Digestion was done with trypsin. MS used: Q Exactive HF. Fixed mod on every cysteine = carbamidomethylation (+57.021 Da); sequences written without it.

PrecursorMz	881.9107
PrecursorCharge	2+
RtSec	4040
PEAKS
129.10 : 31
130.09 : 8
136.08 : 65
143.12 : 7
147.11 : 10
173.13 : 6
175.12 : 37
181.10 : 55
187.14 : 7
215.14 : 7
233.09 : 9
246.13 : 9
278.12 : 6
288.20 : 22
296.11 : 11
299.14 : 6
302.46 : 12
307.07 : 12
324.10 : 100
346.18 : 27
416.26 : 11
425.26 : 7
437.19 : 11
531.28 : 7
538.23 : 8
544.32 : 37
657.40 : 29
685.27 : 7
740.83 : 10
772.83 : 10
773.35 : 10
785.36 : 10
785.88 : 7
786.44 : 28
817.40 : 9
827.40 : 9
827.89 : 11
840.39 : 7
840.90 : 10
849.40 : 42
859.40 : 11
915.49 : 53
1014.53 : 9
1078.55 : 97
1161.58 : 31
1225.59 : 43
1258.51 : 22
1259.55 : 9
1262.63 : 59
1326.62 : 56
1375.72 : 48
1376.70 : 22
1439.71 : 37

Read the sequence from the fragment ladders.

Neutral precursor mass: 1761.807 Da, from m/z 881.9107 at charge 2+.

y series, read from the C-terminus, starting from water plus a proton (19.018):
y1 175.12: +156.10 = R
y2 288.20: +113.08 = L/I
y3 416.26: +128.06 = Q
y4 544.32: +128.06 = Q
y5 657.40: +113.08 = L/I
y6 786.44: +129.04 = E
y7 915.49: +129.05 = E
y8 1078.55: +163.06 = Y
y9 1225.59: +147.04 = M(+15.99)
y10 1326.62: +101.03 = T
y11 1439.71: +113.09 = L/I
From the last y ion to the intact peptide (MH+): 323.10 = a gap that could be C(+57.02) + Y

Start at 1.007 (a proton) and follow the b series from the N-terminus:
b2 324.10: +323.09 = a gap that could be C(+57.02) + Y
b3 437.19: +113.09 = L/I
b4 538.23: +101.04 = T
b5 685.27: +147.04 = M(+15.99)

Together the steps give {323.09}LTM(ox)YEELQQLR, with each open stretch written as its mass. Mass does not tell L from I, so L stands for either.

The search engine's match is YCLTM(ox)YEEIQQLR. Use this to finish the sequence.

- YC(cam): calculated 323.094, observed 323.09
Its calculated mass is 1761.807 Da, and the precursor gives 1761.807.

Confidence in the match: 99%
Matched peaks: 324.10 is b2 | 1078.55 is y8 | 136.08 is immonium Y | 1262.63 is y10-CH4SO | 1326.62 is y10 | 915.49 is y7 | 1375.72 is y11-CH4SO | 1225.59 is y9 | 544.32 is y4 | 175.12 is y1 | 1439.71 is y11 | 657.40 is y5 | 786.44 is y6 | 288.20 is y2 | 437.19 is b3 | 296.11 is a2 | 416.26 is y3 | 538.23 is b4 | 215.14 is int. LT | 685.27 is b5 | 187.14 is int. LT-CO